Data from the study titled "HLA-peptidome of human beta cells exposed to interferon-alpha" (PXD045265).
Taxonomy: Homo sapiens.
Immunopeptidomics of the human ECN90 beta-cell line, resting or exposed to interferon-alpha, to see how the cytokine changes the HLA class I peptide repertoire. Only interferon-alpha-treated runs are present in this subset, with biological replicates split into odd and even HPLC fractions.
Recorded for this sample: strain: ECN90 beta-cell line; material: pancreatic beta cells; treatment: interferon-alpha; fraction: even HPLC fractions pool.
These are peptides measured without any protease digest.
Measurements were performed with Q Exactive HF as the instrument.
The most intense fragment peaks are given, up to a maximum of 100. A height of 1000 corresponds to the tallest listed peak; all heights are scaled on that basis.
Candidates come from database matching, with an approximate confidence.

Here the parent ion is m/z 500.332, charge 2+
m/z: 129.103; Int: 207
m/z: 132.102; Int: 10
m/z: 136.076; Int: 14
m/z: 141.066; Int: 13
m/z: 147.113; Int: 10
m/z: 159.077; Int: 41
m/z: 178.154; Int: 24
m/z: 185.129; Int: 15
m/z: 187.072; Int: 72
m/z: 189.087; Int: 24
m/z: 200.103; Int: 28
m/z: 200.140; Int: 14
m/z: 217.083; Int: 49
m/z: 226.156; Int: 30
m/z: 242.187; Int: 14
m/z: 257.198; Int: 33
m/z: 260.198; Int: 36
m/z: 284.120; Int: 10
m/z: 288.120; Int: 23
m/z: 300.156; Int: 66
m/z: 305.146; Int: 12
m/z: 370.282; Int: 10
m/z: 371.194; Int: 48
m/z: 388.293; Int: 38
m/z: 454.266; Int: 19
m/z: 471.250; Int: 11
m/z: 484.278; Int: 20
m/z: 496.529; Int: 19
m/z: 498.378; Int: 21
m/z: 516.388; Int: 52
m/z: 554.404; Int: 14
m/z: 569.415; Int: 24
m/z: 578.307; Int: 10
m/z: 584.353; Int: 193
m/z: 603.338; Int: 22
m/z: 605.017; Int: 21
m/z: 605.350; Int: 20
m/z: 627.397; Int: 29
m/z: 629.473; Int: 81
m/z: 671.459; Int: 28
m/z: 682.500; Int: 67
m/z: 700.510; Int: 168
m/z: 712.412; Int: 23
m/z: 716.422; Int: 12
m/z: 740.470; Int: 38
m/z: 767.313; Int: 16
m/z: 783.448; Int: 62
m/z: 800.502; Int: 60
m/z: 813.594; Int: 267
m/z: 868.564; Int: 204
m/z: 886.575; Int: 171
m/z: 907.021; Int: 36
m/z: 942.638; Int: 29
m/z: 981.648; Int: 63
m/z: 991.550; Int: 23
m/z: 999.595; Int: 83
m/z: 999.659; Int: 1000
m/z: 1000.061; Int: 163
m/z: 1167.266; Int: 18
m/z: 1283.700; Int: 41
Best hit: GELALKKKI
Conf.: 99%
Runners-up: none
Modifications: none
Elemental formula: C46H86N12O12
Theoretical neutral mass: 998.6488 Da
Cleavages seen: 8 of 8
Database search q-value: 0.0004
Species: Homo sapiens
Annotation: precursor (999.66); y7 (813.59); b8 (868.56); y6 (700.51); y5 (629.47); b2 (187.07); b3 (300.16); y4 (516.39); b4 (371.19); a2 (159.08); y3 (388.29); b7 (740.47); y2 (260.20); y8 (942.64); y4-H2O (498.38); b5 (484.28); y2-H2O (242.19); y1 (132.10); y3-H2O (370.28)